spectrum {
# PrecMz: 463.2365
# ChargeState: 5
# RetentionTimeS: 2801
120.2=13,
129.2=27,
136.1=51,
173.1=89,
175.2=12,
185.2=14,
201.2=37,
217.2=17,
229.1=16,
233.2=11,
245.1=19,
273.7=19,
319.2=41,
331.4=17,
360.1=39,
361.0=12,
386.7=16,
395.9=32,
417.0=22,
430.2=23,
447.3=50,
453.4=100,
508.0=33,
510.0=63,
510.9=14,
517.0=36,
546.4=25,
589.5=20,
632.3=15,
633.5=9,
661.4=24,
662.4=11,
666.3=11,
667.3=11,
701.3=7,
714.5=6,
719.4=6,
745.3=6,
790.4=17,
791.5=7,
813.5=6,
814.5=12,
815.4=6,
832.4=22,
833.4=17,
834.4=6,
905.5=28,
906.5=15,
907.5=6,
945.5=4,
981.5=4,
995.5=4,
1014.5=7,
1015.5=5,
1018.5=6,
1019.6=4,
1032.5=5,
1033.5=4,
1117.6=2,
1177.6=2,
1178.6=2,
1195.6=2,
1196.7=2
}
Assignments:
- 175.2: y1 +R
- 319.2: y3 +SG
- 447.3: y4 +K
- 546.4: y5 +V
- 273.7: y5²⁺
- 661.4: y6 +D
- 331.4: y6²⁺
- 790.4: y7 +E
- 395.9: y7²⁺
- 905.5: y8 +D
- 453.4: y8²⁺
- 1018.5: y9 +I
- 510.0: y9²⁺
- 1117.6: y10 +V
- 201.2: b2 +SL
- 832.4: b7
- 417.0: b7²⁺
- 945.5: b8 +I
- 1032.5: b9 +S
- 517.0: b9²⁺
- 1195.6: b10 +Y
- 814.5: b7-H2O
- 1014.5: b9-H2O
- 1177.6: b10-H2O
- 589.5: b10-H2O²⁺
- 173.1: a2
- 667.3: y17³⁺ or a6
- 136.1: immonium Y
- 662.4: y6 iso1
- 791.5: y7 iso1
- 815.4: b7-H2O iso1
- 906.5: y8 iso1
- 1015.5: b9-H2O iso1
- 1019.6: y9 iso1
- 1033.5: b9 iso1
First choice: SLLDEHHISYVIDEDVKSGR - 0.99
Mods: none | Elemental formula: C100H158N28O35 | Matched intensity: 69% | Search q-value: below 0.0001 | Species: Mus musculus | Observed mass: 2311.146 Da | Order taken from the database: S1-L2, L3-H7, S18-G19

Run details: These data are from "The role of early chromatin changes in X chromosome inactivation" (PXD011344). In terms of species, the sample is from Mus musculus. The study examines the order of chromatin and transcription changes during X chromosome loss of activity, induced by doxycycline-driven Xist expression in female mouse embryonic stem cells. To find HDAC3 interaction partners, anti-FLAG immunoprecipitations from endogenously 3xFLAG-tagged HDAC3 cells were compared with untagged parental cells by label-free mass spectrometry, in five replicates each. Recorded for this sample: strain: TX1072 female embryonic stem cell line or derived clone; material: embryonic stem cell nuclear extract; extract: anti-FLAG immunoprecipitation, on-bead digest. The proteins underwent trypsin digestion. Measured on Orbitrap Fusion (HCD). The fragment scans are low resolution (about ±0.5 m/z).